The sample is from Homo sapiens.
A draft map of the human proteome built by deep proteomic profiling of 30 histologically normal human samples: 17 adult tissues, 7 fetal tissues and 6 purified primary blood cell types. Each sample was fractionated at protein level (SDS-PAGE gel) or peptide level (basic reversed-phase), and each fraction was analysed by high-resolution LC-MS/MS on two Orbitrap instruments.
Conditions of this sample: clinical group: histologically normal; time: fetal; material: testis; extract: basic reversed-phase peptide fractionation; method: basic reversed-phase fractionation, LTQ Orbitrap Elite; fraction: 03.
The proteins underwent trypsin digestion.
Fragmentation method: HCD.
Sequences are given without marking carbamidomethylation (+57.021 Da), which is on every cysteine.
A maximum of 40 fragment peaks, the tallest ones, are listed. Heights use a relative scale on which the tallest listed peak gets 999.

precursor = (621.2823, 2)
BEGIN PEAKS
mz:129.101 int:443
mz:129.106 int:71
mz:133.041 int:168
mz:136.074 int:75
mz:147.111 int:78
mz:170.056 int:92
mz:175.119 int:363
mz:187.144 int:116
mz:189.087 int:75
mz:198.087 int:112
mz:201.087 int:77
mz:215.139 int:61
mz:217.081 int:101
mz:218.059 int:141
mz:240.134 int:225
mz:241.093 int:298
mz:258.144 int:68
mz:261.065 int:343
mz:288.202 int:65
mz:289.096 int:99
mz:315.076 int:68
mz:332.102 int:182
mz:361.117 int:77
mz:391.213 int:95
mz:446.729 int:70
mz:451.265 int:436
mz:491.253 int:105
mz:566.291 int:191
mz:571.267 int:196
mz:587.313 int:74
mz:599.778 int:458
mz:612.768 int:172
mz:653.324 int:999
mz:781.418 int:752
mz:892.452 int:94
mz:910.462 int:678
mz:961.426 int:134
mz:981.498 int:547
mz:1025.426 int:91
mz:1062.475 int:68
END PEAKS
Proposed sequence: (carb)-GCAEKSDYIR, probability 99%
Theoretical neutral mass: 1240.5506 Da
Bond coverage: 9 of 9
Protein: Mesencephalic astrocyte-derived neurotrophic factor (MANF, P55145)
Residues: 153-162
Measured neutral mass: 1240.550 Da
What each peak is: 653.324 y5; 781.418 y6; 910.462 y7; 981.498 y8; 451.265 y3; 175.119 y1; 261.065 b2; 240.134 int(EK-H2O); 571.267 y9^2; 566.291 y4; 332.102 b3; 612.768 prec-NH3^2; 133.041 C(cam) immonium; 491.253 y8^2; 391.213 y6^2; 892.452 y7-H2O; 361.117 int(CAE); 201.087 int(AE); 136.074 Y immonium; 446.729 y7-H2O^2; 258.144 int(EK); 288.202 y2